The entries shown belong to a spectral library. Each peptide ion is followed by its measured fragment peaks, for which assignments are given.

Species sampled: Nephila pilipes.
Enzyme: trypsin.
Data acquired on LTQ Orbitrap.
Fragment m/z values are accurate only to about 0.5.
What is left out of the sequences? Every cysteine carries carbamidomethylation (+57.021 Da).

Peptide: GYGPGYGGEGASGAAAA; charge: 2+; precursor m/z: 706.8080
232.0	2	?
277.9	5	b3
358.3	4	?
432.2	2	?
447.2	5	y6
486.2	4	?
518.4	1	?
526.4	1	?
540.3	2	?
542.8	1	?
557.3	1	?
559.1	2	?
575.0	10	y8
577.2	6	b6-H2O
587.7	2	?
591.1	1	?
595.2	31	b6
600.5	2	?
617.7	1	?
626.7	22	?
627.5	1	?
634.3	2	?
647.5	2	?
652.3	3	b7
653.4	19	?
662.2	100	?
666.8	2	?
672.0	3	?
675.7	1	?
677.8	1	?
679.6	2	?
683.9	1	?
688.7	10	?
691.1	3	b8-H2O
694.2	1	?
697.2	3	?
697.8	7	p-H2O^2
698.5	1	?
729.1	10	?
743.5	1	?
761.2	3	y10
800.2	1	?
818.2	28	y11
820.1	2	b9-H2O
838.3	16	b9
895.4	2	b10
948.0	1	?
966.4	25	b11
981.5	3	y12
1040.0	2	?
1046.4	4	?
1053.3	3	b12
1080.2	1	?
1103.4	1	?
1110.1	2	?
1134.3	1	?
1135.4	12	y14
1160.4	1	?
1163.0	2	?
1181.3	15	b14
1192.2	2	?
1234.2	1	?
1252.4	26	b15
1325.7	2	?
ID confidence: very strong

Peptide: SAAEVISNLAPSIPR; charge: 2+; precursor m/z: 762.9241
272.2	13	y2
553.4	2	?
569.4	100	y5
640.4	16	y6
648.0	1	?
716.4	1	?
717.6	3	?
727.2	2	?
728.5	1	?
735.5	2	?
737.3	1	?
744.4	3	a8
745.6	2	?
748.2	1	?
750.3	1	?
753.3	2	y7
785.2	1	?
797.7	1	?
812.2	1	?
824.9	2	?
842.5	2	?
867.2	2	?
868.2	5	b9-NH3
885.4	13	b9
906.3	1	?
921.3	2	?
938.3	25	b10-H2O
956.3	99	b10
1041.8	1	?
1053.4	1	?
1067.5	2	y10
1235.3	13	?
1236.3	3	?
1252.9	9	?
1253.5	37	b13
ID confidence: very strong

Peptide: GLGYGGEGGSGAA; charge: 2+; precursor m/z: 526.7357
171.2	3	b2
218.2	2	y3
228.0	5	?
244.0	6	?
305.1	8	y4
312.3	2	?
315.4	2	?
330.2	5	?
344.1	3	y5-H2O
362.2	15	y5
363.2	15	?
391.0	43	b4
401.3	4	?
419.2	62	y6
420.2	3	?
433.4	2	?
437.5	2	?
446.6	2	?
448.0	23	b5
464.2	3	?
468.2	9	?
473.1	16	?
474.2	2	?
482.2	100	?
483.3	4	?
487.2	3	b6-H2O
490.4	2	?
499.9	2	?
503.4	2	?
505.3	17	b6
508.7	30	?
509.4	3	?
511.2	3	?
514.0	2	?
517.7	85	p-H2O^2
518.6	6	?
520.1	2	?
548.2	11	y7
573.2	3	?
587.4	3	?
590.8	2	?
605.3	23	y8
616.3	32	b7-H2O
634.2	87	b7
644.4	6	y9-H2O
662.2	86	y9
673.3	4	b8-H2O
691.3	15	b8
702.1	2	?
730.4	4	b9-H2O
748.3	16	b9
807.3	2	?
817.2	4	?
825.2	13	y10
835.4	17	b10
850.2	2	?
864.7	1	?
874.4	5	b11-H2O
881.8	2	?
882.5	7	?
891.8	4	?
892.4	31	b11
945.2	14	b12-H2O
963.3	98	b12
ID confidence: very strong